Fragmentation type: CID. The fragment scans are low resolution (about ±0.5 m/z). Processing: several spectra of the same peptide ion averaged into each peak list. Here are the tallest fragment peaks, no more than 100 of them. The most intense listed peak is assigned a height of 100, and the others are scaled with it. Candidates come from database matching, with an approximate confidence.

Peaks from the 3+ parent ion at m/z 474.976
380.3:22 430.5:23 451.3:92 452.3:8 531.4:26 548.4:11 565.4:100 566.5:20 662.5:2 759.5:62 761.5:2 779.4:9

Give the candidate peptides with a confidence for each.
(itraq8)-ILIDVNK(itraq8)
Match probability: 99%

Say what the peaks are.
* 380.3 = b4^2
* 451.3 = y1
* 452.3 = y1+i
* 531.4 = b2
* 548.4 = y2-17
* 565.4 = y2
* 566.5 = y2+i
* 759.5 = b4
* 779.4 = y4